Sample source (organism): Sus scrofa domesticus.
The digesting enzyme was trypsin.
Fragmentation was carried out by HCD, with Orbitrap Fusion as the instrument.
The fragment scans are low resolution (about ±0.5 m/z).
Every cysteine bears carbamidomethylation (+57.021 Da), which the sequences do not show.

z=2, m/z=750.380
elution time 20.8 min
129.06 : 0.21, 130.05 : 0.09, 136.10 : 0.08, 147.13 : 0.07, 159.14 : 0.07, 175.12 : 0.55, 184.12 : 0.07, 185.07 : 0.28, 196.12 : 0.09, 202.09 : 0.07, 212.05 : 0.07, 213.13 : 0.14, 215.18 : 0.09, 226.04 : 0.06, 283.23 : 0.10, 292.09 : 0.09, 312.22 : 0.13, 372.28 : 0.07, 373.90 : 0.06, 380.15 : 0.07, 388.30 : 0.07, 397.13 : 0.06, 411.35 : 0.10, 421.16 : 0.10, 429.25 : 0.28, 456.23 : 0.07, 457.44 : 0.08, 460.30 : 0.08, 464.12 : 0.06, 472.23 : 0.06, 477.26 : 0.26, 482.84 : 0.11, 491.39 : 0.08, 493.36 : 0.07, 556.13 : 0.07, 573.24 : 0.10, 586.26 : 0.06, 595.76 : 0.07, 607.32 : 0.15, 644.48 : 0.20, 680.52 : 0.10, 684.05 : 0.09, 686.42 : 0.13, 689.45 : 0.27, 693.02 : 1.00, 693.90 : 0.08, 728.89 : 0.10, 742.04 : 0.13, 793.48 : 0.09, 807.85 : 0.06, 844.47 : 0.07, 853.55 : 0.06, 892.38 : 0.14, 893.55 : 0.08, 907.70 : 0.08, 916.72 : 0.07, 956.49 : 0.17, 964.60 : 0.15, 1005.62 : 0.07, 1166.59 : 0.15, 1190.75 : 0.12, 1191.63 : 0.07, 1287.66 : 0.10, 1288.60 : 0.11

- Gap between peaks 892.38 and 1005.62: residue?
  They sit 113.24 apart, and that matches leucine or isoleucine (L/I) (residue mass 113.08).

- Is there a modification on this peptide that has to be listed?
  No, none.

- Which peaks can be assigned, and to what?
  147.13 [y1+], 372.28 [y3+], 429.25 [y4+], 892.38 [y8+], 1005.62 [y9+], 1190.75 [y11+], 595.76 [y11++], 1287.66 [y12+], 644.48 [y12++], 693.02 [y13++], 213.13 [b2+], 956.49 [b9+], 684.05 [y13-H2O++], 292.09 [b3-H2O+], 477.26 [b5-H2O+], 185.07 [a2+], 893.55 [y8+ M+1], 1191.63 [y11+ M+1]

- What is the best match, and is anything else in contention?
  DPPGKIFNSDGPQK
Assignment confidence: near certain, 99%
Alternative assignments: none in contention

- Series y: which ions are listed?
  y1, y3, y4, y8, y9, y11, y12 and y13.

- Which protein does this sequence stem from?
  Carbohydrate-binding protein AWN (P26776), residues 35 to 48; it is shared, with other genes numbering 12.

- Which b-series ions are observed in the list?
  b2 and b9.

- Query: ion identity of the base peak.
  What appears at m/z 693.02 is y13++, namely the last 13 residues (PPGKIFNSDGPQK), charge 2+.